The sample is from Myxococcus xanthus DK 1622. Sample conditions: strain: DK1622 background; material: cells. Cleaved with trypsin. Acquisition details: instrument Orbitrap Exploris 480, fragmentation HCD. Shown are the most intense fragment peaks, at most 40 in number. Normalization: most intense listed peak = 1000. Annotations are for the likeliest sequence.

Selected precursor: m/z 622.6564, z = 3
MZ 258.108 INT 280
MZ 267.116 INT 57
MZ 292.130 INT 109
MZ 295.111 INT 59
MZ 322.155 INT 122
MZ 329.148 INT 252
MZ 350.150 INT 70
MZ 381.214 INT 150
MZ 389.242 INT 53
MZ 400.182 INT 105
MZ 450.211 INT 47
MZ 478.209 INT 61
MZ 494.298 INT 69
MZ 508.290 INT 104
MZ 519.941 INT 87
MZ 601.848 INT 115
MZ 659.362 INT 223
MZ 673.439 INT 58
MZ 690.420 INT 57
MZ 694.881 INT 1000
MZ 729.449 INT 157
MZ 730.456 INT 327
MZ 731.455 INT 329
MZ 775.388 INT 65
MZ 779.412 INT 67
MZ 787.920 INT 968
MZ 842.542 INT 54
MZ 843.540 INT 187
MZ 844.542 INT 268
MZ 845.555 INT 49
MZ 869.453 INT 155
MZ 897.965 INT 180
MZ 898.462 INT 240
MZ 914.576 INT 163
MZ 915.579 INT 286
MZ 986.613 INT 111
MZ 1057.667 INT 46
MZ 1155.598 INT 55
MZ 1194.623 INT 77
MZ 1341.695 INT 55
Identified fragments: 381.214 is y3, 494.298 is y4, 690.420 is y6, 601.848 is y10²⁺, 659.362 is y11²⁺, 694.881 is y12²⁺, 787.920 is y13²⁺, 869.453 is y14²⁺, 897.965 is y15²⁺, 292.130 is b3, 478.209 is b4, 779.412 is y13-NH3²⁺, 450.211 is a4, 322.155 is internal YW-CO, 350.150 is internal YW, 898.462 is y15²⁺ M+1
Ranked matches:
* AGYWADNLREPVLFSK	0.99
Modified residues: none; Molecular formula: C87H128N22O24; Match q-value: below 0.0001; Observed mass: 1864.947 Da
Probable co-eluting peptide: ADAAALGGLILEK, charge 2, m/z 621.36; its peaks: 258.108 is b3, 329.148 is b4, 389.242 is y3, 400.182 is b5, 729.449 is y7, 842.542 is y8